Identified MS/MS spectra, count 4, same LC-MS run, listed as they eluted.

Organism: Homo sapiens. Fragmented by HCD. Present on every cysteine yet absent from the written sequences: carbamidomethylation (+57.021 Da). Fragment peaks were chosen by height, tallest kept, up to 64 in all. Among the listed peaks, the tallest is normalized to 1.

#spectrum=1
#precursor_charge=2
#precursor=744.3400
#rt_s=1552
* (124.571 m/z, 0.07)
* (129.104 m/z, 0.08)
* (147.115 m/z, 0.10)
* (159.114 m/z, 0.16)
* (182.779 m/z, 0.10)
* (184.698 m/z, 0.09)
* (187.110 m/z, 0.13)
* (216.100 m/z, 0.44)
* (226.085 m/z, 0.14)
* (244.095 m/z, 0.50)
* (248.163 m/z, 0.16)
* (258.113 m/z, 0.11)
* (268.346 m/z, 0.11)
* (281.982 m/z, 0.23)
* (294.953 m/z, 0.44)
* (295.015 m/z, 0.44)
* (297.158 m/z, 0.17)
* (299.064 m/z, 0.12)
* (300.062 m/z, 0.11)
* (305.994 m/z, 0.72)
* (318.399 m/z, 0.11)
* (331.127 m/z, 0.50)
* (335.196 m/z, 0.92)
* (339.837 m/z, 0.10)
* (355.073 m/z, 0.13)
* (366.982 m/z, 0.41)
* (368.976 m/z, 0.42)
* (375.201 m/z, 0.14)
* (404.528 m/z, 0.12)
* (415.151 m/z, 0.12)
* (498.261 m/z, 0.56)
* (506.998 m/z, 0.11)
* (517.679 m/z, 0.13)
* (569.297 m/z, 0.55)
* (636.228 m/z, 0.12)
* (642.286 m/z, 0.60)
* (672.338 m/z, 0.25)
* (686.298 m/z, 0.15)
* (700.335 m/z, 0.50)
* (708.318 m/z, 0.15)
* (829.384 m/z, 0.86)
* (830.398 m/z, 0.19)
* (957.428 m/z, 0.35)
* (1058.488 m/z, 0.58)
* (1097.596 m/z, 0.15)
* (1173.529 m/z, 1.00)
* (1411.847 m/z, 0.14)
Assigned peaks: y1 +K (147.115), y2 +T (248.163), y3 +S (335.196), y4 +Y (498.261), y5 +A (569.297), y6 +M (700.335), y7 +E (829.384), y8 +Q (957.428), y9 +T (1058.488), y10 +D (1173.529), b2 +VS (187.110), y1-H2O (129.104), y11-H2O++ (642.286), y12-NH3++ (686.298), b3-H2O (297.158), a2 (159.114), int(SQ) (216.100), int(QD) (244.095), int(QE) (258.113), int(SQD) (331.127)
Assignment: VSQDTQEMAYSTK 0.99
Modified residues: none
Formula: C61H98N16O25S
Share of listed intensity explained: 61%
Bonds covered: 11 of 12
Protein match: General transcription and DNA repair factor IIH helicase/translocase subunit XPB (ERCC3, P19447)
Protein positions: 663-675
Neutral mass: 1486.665 Da

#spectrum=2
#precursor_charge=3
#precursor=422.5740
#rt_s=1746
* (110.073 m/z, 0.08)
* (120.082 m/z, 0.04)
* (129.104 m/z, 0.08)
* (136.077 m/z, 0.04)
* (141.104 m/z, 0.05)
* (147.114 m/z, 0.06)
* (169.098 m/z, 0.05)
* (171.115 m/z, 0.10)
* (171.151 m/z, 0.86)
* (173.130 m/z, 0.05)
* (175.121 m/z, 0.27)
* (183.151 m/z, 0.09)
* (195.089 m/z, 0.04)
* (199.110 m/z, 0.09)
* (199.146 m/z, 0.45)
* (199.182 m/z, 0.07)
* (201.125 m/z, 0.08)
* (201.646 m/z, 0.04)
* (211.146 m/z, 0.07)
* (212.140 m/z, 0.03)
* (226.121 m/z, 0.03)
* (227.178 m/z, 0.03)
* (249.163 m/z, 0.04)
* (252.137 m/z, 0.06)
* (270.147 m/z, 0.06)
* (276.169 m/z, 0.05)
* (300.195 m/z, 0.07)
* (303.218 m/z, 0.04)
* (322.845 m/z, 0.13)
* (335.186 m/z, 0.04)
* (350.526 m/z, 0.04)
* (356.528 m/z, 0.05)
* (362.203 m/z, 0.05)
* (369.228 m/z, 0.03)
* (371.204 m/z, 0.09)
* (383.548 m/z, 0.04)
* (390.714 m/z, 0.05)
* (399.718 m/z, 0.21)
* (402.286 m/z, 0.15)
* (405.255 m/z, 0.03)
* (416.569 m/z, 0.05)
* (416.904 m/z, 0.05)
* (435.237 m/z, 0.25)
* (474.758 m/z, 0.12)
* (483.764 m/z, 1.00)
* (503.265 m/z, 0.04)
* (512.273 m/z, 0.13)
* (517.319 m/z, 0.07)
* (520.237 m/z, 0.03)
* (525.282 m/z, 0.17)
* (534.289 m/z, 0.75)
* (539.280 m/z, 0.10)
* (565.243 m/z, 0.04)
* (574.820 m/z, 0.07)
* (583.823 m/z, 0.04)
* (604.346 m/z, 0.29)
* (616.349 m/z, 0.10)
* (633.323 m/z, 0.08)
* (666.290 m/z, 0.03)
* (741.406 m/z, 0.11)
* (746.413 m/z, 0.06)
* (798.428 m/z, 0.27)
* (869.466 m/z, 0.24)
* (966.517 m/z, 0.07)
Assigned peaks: y1 +R (175.121), y2 +K (303.218), y3 +V (402.286), y3++ (201.646), y4 +D (517.319), y5 +S (604.346), y6 +H (741.406), y6++ (371.204), y7 +G (798.428), y7++ (399.718), y8 +A (869.466), y8++ (435.237), y9 +P (966.517), y9++ (483.764), y9+++ (322.845), y10++ +T (534.289), y10+++ (356.528), y11++ +V (583.823), b2 +VV (199.146), b3 +T (300.195), y6-H2O++ (362.203), y7-H2O++ (390.714), y9-H2O++ (474.758), y10-H2O++ (525.282), y11-H2O++ (574.820), a2 (171.151), parent-H2O+++ (416.569), int(PA-CO) (141.104), int(PA) (169.098), int(TP-CO) (171.115), int(VT-CO) (173.130), int(GH) (195.089), int(TP) (199.110), int(VT) (201.125), int(PAG) (226.121), int(TPA-H2O) (252.137), int(TPA) (270.147), int(PAGHSD) (565.243), Imm-H (110.073), parent-H2O+++ isotope (416.904)
Assignment: VVTPAGHSDVKR 0.99
Modified residues: none
Formula: C54H92N18O17
Share of listed intensity explained: 83%
Bonds covered: 11 of 11
Protein match: General transcription factor IIH subunit 4 (GTF2H4, Q92759)
Protein positions: 442-453
Neutral mass: 1264.700 Da

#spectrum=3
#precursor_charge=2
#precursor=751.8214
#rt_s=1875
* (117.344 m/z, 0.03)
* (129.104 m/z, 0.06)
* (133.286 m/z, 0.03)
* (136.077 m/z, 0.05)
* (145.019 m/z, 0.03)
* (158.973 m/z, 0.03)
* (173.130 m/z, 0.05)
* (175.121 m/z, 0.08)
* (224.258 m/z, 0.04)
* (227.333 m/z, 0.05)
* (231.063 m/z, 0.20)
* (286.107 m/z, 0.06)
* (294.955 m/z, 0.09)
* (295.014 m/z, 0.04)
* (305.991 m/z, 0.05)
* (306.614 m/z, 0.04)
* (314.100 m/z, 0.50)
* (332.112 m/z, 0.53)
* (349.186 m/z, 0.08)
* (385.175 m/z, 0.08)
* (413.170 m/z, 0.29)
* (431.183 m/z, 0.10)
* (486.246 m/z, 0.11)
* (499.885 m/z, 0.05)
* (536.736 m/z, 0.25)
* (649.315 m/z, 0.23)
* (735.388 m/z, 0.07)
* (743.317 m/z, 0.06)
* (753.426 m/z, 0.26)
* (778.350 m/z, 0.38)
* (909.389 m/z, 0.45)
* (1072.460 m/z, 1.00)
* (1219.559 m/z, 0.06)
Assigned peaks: y1 +R (175.121), y3 +SS (349.186), y4 +H (486.246), y5 +Y (649.315), y6 +E (778.350), y7 +M (909.389), y8 +Y (1072.460), y8++ (536.736), b2 +DD (231.063), b3 +T (332.112), b4 +V (431.183), b3-H2O (314.100), b4-H2O (413.170), Imm-Y (136.077)
Assignment: DDTVYMEYHSSR 0.99
Modified residues: none
Formula: C63H91N17O24S
Share of listed intensity explained: 78%
Bonds covered: 9 of 11
Protein match: General transcription and DNA repair factor IIH helicase/translocase subunit XPB (ERCC3, P19447)
Protein positions: 754-765
Neutral mass: 1501.628 Da

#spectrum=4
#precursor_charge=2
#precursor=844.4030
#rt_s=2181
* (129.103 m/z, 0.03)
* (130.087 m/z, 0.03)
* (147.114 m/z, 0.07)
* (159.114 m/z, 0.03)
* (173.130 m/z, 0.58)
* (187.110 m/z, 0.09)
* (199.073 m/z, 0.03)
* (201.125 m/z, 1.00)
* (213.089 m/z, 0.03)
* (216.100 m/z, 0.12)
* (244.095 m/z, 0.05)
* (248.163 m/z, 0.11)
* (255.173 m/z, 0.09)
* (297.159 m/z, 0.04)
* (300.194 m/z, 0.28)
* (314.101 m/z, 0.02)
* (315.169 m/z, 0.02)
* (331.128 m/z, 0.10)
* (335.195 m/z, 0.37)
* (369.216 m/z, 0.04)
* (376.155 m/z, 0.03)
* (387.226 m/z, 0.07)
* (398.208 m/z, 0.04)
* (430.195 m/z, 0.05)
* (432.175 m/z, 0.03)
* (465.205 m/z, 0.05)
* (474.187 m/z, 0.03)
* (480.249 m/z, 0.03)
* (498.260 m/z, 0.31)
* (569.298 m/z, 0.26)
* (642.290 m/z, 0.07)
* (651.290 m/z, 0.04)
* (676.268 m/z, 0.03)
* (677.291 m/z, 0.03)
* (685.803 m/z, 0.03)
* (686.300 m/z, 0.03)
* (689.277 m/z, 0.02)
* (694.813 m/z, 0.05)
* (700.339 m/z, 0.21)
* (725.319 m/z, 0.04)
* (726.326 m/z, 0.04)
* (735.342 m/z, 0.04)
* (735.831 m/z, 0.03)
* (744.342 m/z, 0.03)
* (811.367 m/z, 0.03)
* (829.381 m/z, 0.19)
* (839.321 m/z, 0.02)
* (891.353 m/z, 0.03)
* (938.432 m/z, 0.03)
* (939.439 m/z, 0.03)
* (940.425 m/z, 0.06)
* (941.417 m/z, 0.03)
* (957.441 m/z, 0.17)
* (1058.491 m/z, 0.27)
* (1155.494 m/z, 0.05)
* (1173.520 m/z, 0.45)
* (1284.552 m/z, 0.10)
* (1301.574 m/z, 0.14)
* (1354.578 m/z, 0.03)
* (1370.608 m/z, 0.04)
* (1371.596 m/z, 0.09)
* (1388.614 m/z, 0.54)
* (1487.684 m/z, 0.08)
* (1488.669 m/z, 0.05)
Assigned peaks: y1 +K (147.114), y2 +T (248.163), y3 +S (335.195), y4 +Y (498.260), y5 +A (569.298), y6 +M (700.339), y7 +E (829.381), y8 +Q (957.441), y9 +T (1058.491), y10 +D (1173.520), y11 +Q (1301.574), y11++ (651.290), y12 +S (1388.614), y12++ (694.813), y13 +V (1487.684), y13++ (744.342), b2 +SL (201.125), b3 +V (300.194), b4 +S (387.226), y1-H2O (129.103), y1-NH3 (130.087), y4-H2O (480.249), y7-H2O (811.367), y8-H2O (939.439), y11-NH3 (1284.552), y11-H2O++ (642.290), y12-H2O (1370.608), y12-NH3 (1371.596), y12-H2O++ (685.803), y12-NH3++ (686.300), y13-H2O++ (735.342), y13-NH3++ (735.831), b4-H2O (369.216), a2 (173.130), int(VS-CO) (159.114), int(VS) (187.110), int(SQ) (216.100), int(QD) (244.095), int(VSQ-H2O) (297.159), int(VSQ) (315.169), int(SQD) (331.128), int(VSQD) (430.195), int(SQDT) (432.175), int(DTQE) (474.187)
Assignment: SLVSQDTQEMAYSTK 0.99
Modified residues: none
Formula: C70H114N18O28S
Share of listed intensity explained: 89%
Bonds covered: 13 of 14
Protein match: General transcription and DNA repair factor IIH helicase/translocase subunit XPB (ERCC3, P19447)
Protein positions: 661-675
Neutral mass: 1686.791 Da